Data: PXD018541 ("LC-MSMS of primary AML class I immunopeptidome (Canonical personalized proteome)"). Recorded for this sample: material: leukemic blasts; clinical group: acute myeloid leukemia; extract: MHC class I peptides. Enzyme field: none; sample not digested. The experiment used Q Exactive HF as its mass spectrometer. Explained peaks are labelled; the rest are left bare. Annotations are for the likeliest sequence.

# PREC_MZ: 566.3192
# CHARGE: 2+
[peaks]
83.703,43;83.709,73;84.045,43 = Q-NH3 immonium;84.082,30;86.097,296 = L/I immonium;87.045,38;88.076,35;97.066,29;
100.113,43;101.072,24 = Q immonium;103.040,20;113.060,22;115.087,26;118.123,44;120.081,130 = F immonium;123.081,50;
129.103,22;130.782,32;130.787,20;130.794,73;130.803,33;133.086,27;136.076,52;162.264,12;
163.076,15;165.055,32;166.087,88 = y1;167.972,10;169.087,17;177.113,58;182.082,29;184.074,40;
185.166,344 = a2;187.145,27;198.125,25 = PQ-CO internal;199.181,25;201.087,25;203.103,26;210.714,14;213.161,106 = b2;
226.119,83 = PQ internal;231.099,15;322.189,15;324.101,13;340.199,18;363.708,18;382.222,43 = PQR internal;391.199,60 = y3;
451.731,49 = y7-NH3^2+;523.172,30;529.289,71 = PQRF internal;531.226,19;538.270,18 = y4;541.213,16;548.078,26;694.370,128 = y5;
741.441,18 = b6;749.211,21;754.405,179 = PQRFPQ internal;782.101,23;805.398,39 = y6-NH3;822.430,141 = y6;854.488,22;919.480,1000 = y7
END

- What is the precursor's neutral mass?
  Taking the proton mass 1.00728 off the m/z and then multiplying by 2 gives 1130.624 Da.

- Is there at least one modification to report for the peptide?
  No, none to report.

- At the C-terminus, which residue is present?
  It is phenylalanine (F).

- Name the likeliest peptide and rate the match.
  VLPQRFPQF (99%)

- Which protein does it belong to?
  CCR4-NOT transcription complex subunit 4 (CNOT4, O95628), residues 471 to 479.